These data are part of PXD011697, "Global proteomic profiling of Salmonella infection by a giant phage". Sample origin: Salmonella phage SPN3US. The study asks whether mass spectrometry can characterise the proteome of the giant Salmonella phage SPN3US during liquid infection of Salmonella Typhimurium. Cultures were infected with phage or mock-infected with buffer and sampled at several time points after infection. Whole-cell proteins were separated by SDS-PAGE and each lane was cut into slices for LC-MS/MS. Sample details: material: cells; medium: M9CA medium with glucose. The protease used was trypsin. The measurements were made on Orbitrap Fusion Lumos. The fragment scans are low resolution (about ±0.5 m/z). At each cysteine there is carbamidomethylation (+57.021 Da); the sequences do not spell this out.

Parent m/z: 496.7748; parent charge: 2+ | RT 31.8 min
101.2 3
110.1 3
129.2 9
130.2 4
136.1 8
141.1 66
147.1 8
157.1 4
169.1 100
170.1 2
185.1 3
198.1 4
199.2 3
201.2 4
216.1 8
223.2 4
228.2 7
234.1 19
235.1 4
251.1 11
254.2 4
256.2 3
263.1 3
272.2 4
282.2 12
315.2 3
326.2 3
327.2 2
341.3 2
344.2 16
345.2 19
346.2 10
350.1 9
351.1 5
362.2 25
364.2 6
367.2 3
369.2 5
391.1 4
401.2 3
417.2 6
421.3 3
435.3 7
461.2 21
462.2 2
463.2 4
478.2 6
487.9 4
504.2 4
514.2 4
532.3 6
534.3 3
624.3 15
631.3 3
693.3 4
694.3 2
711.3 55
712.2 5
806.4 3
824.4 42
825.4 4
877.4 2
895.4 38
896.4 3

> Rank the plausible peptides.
{"PAISYVQSK": "high"}

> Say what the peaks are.
| m/z | ion |
|---|---|
| 147.1 | y1 +K |
| 234.1 | y2 +S |
| 362.2 | y3 +Q |
| 461.2 | y4 +V |
| 624.3 | y5 +Y |
| 711.3 | y6 +S |
| 824.4 | y7 +I |
| 895.4 | y8 +A |
| 169.1 | b2 +PA |
| 282.2 | b3 +I |
| 369.2 | b4 +S |
| 532.3 | b5 +Y |
| 631.3 | b6 +V |
| 129.2 | y1-H2O |
| 216.1 | y2-H2O |
| 344.2 | y3-H2O |
| 345.2 | y3-NH3 |
| 693.3 | y6-H2O |
| 806.4 | y7-H2O |
| 877.4 | y8-H2O |
| 514.2 | b5-H2O |
| 141.1 | a2 |
| 254.2 | a3 |
| 504.2 | a5 |
| 136.1 | immonium Y |
| 462.2 | y4 iso1 |
| 712.2 | y6 iso1 |
| 825.4 | y7 iso1 |
| 896.4 | y8 iso1 |

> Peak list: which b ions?
b2, b3, b4, b5 and b6.

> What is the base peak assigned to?
The peak at m/z 169.1 is the ion b2, which here means the first 2 residues (PA), charge 1+.